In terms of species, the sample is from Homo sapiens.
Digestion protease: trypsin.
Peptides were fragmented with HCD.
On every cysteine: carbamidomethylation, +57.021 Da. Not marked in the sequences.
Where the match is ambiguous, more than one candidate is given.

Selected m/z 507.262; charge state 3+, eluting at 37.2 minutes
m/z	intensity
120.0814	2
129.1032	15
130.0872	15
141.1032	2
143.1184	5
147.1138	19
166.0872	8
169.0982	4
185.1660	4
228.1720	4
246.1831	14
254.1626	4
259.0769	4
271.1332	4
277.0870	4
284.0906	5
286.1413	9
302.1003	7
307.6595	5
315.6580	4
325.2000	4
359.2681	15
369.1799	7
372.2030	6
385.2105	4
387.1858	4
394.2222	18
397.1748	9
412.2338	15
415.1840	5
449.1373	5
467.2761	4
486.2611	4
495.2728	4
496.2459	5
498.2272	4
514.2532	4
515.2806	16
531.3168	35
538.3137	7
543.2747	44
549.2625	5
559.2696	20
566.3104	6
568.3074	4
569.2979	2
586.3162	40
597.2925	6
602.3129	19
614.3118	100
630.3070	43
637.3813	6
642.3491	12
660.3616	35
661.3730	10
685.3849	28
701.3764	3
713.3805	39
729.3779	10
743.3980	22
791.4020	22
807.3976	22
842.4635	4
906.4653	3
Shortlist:
  RPASMAVM[+15.9949]EGDLVK	near certain, 99%
PTMs: oxidation on M8
Molecular formula: C63H110N18O21S2
Intensity explained: 71%
Cleavages seen: 11 of 13
Neutral mass: 1518.764 Da
Residues the ladder does not order: R1-P2, G10-D11
Peak identities: y1 +K 147.1138, y2 +V 246.1831, y3 +L 359.2681, y5 +GD 531.3168, y6 +E 660.3616, y7 +M[+15.9949] 807.3976, y8 +V 906.4653, b2 +RP 254.1626, b3 +A 325.2000, b4 +S 412.2338, b5 +M 543.2747, b6 +A 614.3118, b6²⁺ 307.6595, b7 +V 713.3805, y1-H2O 129.1032, y1-NH3 130.0872, y2-H2O 228.1720, y6-H2O 642.3491, y7-CH4SO 743.3980, y8-CH4SO 842.4635, b4-H2O 394.2222, a5 515.2806, a6 586.3162, a7 685.3849, int. PA-CO 141.1032, int. PA 169.0982, int. M[+15.9949]E-H2O 259.0769, int. M[+15.9949]E 277.0870, int. EGD-H2O 284.0906, int. GDL 286.1413, int. EGD 302.1003, int. GDLV 385.2105, int. EGDL 415.1840, int. M[+15.9949]EGD 449.1373